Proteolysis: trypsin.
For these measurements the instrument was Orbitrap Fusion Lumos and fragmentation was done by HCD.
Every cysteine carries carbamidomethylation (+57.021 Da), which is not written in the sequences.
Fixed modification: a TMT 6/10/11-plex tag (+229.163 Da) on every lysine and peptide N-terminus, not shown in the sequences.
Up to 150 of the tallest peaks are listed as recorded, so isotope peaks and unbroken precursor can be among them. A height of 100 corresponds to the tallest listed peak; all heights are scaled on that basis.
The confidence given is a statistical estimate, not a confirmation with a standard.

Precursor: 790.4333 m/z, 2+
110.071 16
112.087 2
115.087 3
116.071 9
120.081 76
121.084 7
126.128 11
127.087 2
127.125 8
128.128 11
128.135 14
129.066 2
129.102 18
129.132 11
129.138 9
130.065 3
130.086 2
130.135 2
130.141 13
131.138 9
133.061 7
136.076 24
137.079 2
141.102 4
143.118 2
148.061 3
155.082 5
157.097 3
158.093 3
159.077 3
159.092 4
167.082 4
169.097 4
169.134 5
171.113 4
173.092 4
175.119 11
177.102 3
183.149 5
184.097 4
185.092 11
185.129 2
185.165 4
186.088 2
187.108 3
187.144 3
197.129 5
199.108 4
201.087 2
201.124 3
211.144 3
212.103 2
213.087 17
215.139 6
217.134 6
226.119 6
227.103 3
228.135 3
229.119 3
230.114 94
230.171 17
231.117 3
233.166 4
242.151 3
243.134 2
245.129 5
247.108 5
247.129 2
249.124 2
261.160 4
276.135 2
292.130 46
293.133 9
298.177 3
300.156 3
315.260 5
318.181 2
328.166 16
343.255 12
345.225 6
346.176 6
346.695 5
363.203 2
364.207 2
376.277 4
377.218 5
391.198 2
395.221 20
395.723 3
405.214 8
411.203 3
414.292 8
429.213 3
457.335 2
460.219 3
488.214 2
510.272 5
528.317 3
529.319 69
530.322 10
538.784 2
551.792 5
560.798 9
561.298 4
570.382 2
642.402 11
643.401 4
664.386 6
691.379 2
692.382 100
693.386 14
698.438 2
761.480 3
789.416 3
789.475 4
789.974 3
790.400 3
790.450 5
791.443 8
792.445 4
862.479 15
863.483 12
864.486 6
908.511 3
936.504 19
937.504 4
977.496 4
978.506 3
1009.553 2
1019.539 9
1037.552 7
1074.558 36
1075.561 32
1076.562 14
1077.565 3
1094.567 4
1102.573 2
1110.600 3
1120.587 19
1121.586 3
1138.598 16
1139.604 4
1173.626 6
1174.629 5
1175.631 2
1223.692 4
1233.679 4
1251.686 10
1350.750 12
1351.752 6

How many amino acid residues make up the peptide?
The peptide is 12 residues long.

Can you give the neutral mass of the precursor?
Applying (m/z − 1.00728) × 2 yields 1578.852 Da.

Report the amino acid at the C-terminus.
N = asparagine.

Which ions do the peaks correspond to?
imm F 120.081 | imm F+i 121.084 | tag reporter 126.128 | tag reporter 127.125 | tag reporter 128.128 | tag reporter 128.135 | tag reporter 129.132 | tag reporter 129.138 | tag reporter 130.135 | tag reporter 130.141 | tag reporter 131.138 | y(1) 133.061 | imm Y 136.076 | imm Y+i 137.079 | int VP-28 169.134 | int TL-28 187.144 | int VP 197.129 | y(2)-18 212.103 | y(2)-17 213.087 | int TL 215.139 | int PF-28 217.134 | y(2) 230.114 | tag ion 230.171 | int FT-18 231.117 | int PF 245.129 | int FT 249.124 | a(1) 315.260 | int PFT-18 328.166 | b(1) 343.255 | int PFT 346.176 | b(2) 414.292 | b(3) 529.319 | b(3)+i 530.322 | a(4) 664.386 | b(4) 692.382 | b(4)+i 693.386 | a(6) 908.511 | b(6) 936.504 | b(6)+i 937.504 | a(7) 1009.553 | b(7)-18 1019.539 | b(7) 1037.552 | a(8) 1110.600 | b(8)-18 1120.587 | b(8)-18+i 1121.586 | b(8) 1138.598 | b(8)+i 1139.604 | a(9) 1223.692 | b(9)-18 1233.679 | b(9) 1251.686 | b(10) 1350.750 | b(10)+i 1351.752

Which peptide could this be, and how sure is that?
IADYPFTTLVPN (99%)

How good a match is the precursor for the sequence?
Theory gives m/z 790.4321; the error is then +1.5 ppm.

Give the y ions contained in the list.
y1 and y2.

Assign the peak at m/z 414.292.
m/z 414.292: b(2), the first 2 residues (IA), charge 1+.

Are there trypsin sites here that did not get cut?
Missed cleavages: none.